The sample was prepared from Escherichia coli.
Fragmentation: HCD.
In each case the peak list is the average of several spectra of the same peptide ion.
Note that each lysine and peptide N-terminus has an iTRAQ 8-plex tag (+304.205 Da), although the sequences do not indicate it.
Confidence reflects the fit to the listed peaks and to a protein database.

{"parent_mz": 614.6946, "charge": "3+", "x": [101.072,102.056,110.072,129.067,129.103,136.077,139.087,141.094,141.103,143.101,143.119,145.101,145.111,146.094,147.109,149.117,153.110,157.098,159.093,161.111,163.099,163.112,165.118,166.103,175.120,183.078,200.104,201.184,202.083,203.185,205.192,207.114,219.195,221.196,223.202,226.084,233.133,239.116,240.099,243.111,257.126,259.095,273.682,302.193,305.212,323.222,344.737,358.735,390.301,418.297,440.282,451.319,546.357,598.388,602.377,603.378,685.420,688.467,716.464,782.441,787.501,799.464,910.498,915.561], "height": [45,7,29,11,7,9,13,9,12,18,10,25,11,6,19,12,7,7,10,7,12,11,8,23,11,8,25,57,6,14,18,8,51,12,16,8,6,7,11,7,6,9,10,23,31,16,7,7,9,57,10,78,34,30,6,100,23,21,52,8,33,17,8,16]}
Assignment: LQGIAQQNSFK
Est. probability: 99%
Monoisotopic mass: 1841.0621 Da
Matched intensity: 47%
Backbone bonds with an ion: 10 of 10
Ion assignments:
mz,ion
101.072,immonium Q
305.212,tag ion
390.301,a1
418.297,b1
451.319,y1
546.357,b2
598.388,y2
603.378,b3
685.420,y3
688.467,a4
716.464,b4
782.441,y4-17
787.501,b5
799.464,y4
910.498,y5-17
915.561,b6